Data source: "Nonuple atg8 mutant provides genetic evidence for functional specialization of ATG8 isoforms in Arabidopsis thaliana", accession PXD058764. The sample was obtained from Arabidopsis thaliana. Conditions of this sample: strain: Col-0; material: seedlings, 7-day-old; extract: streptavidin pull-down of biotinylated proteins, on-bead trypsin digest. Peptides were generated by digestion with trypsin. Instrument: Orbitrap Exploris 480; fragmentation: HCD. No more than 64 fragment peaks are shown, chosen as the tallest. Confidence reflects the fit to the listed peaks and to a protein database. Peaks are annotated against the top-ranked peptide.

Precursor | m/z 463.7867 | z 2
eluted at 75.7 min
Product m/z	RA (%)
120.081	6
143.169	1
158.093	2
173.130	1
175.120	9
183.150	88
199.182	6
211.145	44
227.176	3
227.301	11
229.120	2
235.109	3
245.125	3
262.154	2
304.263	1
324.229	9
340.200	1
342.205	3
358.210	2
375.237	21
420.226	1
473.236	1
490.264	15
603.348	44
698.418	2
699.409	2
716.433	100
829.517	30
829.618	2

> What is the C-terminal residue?
Arginine (R)

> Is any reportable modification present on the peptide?
Nope.

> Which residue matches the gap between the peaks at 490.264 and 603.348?
Measured gap 113.084 versus residue mass 113.084: a match to leucine or isoleucine (L/I).

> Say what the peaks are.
{"y1-NH3": 158.093, "y1": 175.120, "a2": 183.150, "internal II-CO": 199.182, "b2": 211.145, "internal II": 227.176, "internal ID": 229.120, "y2-NH3": 245.125, "y2": 262.154, "b3": 324.229, "internal IID": 342.205, "y3-NH3": 358.210, "y3": 375.237, "y4-NH3": 473.236, "y4": 490.264, "y5": 603.348, "y6-H2O": 698.418, "y6-NH3": 699.409, "y6": 716.433, "y7": 829.517}

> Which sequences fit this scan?
PIIIDLSR (prob. 99%)